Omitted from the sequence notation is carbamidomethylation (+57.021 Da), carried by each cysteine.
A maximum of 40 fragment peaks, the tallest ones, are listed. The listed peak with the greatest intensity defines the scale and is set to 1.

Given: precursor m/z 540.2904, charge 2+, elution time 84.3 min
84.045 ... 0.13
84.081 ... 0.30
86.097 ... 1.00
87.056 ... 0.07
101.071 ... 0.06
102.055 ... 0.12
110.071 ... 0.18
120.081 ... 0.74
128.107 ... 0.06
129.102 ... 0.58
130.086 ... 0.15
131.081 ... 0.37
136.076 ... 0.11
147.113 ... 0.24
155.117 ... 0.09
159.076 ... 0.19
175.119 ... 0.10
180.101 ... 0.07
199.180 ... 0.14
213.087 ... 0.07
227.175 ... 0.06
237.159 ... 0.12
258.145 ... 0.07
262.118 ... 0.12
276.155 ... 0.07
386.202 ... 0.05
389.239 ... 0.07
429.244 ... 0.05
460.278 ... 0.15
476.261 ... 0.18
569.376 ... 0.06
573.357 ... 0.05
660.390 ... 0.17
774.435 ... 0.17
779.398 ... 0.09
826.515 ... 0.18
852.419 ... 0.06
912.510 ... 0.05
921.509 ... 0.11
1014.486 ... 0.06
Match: SAFNSIAIEK (confidence 0.99)
Modified residues: none | Molecular formula: C48H78N12O16 | Monoisotopic mass: 1078.5659 Da | Error: +0.3 ppm | Backbone bonds with an ion: 8 of 9 | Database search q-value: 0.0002
Fragment assignments:
Imm-E-H2O	84.045
Imm-K-NH3	84.081
Imm-L/I	86.097
Imm-N	87.056
Imm-E	102.055
Imm-F	120.081
y1-H2O	129.102
y1-NH3	130.086
a2	131.081
y1	147.113
b2	159.076
y2-H2O	258.145
int. FN	262.118
y2	276.155
int. NSIA	386.202
y3	389.239
y4	460.278
y5	573.357
y6	660.390
y7	774.435
y8	921.509

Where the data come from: Species of origin: Mus musculus. Recorded for this sample: material: whole brain lysate immunoprecipitate; treatment: anti-Gαo IP, GTPγS; dose: 100 µM nucleotide; extract: gel plug in-gel tryptic digest. Digest: trypsin. The measurements used Q Exactive Plus as the mass spectrometer and HCD for fragmentation.